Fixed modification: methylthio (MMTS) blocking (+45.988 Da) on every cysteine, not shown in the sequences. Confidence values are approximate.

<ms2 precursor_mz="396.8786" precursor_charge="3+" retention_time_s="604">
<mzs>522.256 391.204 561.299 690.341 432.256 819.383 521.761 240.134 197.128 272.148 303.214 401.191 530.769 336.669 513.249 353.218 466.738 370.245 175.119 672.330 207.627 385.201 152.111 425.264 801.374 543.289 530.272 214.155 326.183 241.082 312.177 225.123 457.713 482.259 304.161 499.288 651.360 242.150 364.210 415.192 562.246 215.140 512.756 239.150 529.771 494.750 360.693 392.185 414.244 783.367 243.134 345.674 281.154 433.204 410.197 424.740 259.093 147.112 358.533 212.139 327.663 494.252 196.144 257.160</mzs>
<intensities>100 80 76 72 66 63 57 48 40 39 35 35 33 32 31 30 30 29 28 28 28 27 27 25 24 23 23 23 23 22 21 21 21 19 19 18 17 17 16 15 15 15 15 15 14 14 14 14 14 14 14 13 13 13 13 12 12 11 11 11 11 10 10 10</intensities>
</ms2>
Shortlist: {"KQLEEEERK": "99%"}
Monoisotopic mass: 1187.6146 Da; Error: -0.5 ppm; Bond coverage: 8 of 8; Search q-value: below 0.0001; Source protein: M-phase phosphoprotein 6 (Mphosph6, Q9D1Q1); Taxon: Mus musculus; Order not fixed by the main ion series: none
Assigned peaks: {"y8-NH3^2": 522.256, "prec-NH3^3": 391.204, "y4": 561.299, "y5": 690.341, "y3": 432.256, "y6": 819.383, "b8^2": 521.761, "b2-NH3": 240.134, "y4-H2O^2": 272.148, "y2": 303.214, "y6-H2O^2": 401.191, "y8^2": 530.769, "y5-H2O^2": 336.669, "b8-NH3^2": 513.249, "b3-NH3": 353.218, "y7^2": 466.738, "b3": 370.245, "y5-H2O": 672.330, "y3-H2O^2": 207.627, "y2^2": 152.111, "y6-H2O": 801.374, "y4-H2O": 543.289, "int QL-CO": 214.155, "int EE-H2O": 241.082, "int LE-H2O": 225.123, "b4-NH3": 482.259, "b4": 499.288, "int QL": 242.150, "int EER": 415.192, "int LE-CO": 215.140, "b8-H2O^2": 512.756, "b2-H2O": 239.150, "y3-H2O": 414.244, "int LE": 243.134, "y5^2": 345.674, "y4^2": 281.154, "y6^2": 410.197, "int EE": 259.093, "y1": 147.112, "b2": 257.160}

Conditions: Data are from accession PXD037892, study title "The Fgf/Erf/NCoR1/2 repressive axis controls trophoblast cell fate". Sample species: Mus musculus. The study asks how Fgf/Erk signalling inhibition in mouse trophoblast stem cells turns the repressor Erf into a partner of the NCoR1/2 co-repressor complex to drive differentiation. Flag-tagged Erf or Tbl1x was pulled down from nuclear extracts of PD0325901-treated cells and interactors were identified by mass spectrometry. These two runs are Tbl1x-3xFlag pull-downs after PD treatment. Conditions of this sample: strain: TSGFP trophoblast stem cell line; material: trophoblast stem cells; genotype: Tbl1x-3xFlag overexpression; treatment: PD0325901; dose: 3 µM; extract: anti-FLAG co-immunoprecipitation of nuclear extract, on-bead digest; method: Orbitrap Fusion Lumos. The digestion used trypsin. Fragmentation was carried out by HCD.